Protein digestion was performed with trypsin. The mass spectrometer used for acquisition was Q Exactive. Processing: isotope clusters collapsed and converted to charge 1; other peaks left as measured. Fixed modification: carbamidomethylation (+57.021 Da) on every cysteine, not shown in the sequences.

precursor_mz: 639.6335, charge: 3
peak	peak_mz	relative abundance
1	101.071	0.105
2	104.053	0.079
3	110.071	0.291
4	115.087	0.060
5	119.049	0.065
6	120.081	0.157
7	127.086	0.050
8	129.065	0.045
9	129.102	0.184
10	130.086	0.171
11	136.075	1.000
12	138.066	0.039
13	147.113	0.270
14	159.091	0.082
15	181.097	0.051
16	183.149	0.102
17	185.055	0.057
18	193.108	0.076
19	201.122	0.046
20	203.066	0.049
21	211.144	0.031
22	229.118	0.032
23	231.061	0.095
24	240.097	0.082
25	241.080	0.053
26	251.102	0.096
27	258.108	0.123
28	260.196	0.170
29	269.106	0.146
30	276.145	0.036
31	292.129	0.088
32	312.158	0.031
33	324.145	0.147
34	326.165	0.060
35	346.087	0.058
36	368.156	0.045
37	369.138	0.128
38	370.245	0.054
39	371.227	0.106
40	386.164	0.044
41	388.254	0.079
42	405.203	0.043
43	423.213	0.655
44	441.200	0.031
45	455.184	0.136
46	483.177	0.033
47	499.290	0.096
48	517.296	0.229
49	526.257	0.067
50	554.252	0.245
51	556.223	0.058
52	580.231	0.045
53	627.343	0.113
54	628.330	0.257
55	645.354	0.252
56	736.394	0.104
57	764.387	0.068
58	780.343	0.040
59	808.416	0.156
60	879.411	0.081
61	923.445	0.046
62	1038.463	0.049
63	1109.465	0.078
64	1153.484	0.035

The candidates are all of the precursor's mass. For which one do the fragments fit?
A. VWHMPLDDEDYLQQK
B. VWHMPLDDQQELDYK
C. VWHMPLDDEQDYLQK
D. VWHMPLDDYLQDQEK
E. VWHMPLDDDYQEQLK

Answer: E

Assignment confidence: almost certain
Ions assigned: 147.113 (y1) | 260.196 (y2) | 388.254 (y3) | 517.296 (y4) | 645.354 (y5) | 808.416 (y6) | 923.445 (y7) | 1038.463 (y8) | 1153.484 (y9) | 423.213 (b3) | 554.252 (b4) | 764.387 (b6) | 879.411 (b7) | 1109.465 (b9) | 129.102 (y1-H2O) | 130.086 (y1-NH3) | 370.245 (y3-H2O) | 371.227 (y3-NH3) | 499.290 (y4-H2O) | 627.343 (y5-H2O) | 628.330 (y5-NH3) | 405.203 (b3-H2O) | 526.257 (a4) | 736.394 (a6) | 183.149 (PL-CO internal) | 201.122 (LD-CO internal) | 203.066 (DD-CO internal) | 211.144 (PL internal) | 229.118 (LD internal) | 231.061 (DD internal) | 240.097 (QE-H2O internal) | 258.108 (QE internal) | 269.106 (HM internal) | 292.129 (YQ internal) | 324.145 (WH internal) | 346.087 (DDD internal) | 368.156 (QEQ-H2O internal) | 386.164 (QEQ internal) | 455.184 (WHM internal) | 556.223 (PLDDD internal) | 101.071 (imm(Q)) | 104.053 (imm(M)) | 110.071 (imm(H)) | 136.075 (imm(Y)) | 159.091 (imm(W))